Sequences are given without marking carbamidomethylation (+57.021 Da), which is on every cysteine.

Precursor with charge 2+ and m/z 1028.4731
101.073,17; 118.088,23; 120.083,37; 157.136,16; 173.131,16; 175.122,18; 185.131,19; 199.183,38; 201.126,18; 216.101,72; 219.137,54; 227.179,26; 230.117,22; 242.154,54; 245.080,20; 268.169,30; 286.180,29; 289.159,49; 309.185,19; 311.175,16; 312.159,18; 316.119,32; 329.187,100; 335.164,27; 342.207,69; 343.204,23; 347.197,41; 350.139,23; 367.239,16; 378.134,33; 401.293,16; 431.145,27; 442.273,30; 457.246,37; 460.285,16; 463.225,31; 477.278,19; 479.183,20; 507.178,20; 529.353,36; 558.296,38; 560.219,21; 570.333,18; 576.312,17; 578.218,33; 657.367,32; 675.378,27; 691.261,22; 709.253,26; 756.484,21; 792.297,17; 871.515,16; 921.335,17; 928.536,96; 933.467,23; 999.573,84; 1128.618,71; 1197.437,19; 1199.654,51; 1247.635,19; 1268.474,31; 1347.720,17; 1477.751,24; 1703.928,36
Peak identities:
y(1): 118.088
y(2): 219.137
y(3): 347.197
y(4): 460.285
y(6): 675.378
b(3): 378.134
b(4): 507.178
b(5): 578.218
b(6): 709.253
b(10): 1197.437
b(11): 1268.474
y(2)-H2O: 201.126
y(3)-H2O: 329.187
y(4)-H2O: 442.273
y(5)-H2O: 570.333
y(6)-H2O: 657.367
b(7)-H2O: 792.297
b(8)-H2O: 921.335
a(3): 350.139
a(4): 479.183
DEA internal: 316.119
LQT internal: 343.204
DDEA internal: 431.145
SQLQ internal: 457.246
immonium Q: 101.073
immonium F: 120.083
Top hit: FDDEAMTEEEAISQLQTV
Conf.: very high, 99%
Chemical formula: C86H134N20O36S; Calculated monoisotopic mass: 2054.8990 Da; Explained intensity: 39%; Source protein: UDP-N-acetylglucosamine 1-carboxyvinyltransferase (murA, A0A1D2JY01); Protein positions: 416-433; Species: Brochothrix thermosphacta; Stretches of unproven order: F1-D3, T7-E10, S13-Q14

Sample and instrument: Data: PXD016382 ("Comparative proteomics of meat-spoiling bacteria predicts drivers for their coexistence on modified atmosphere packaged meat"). The sample: material: bacterial cells; medium: meat simulation medium; time: exponential growth phase. Protease: trypsin. Spectra were acquired by HCD fragmentation; the instrument was Q Exactive HF-X.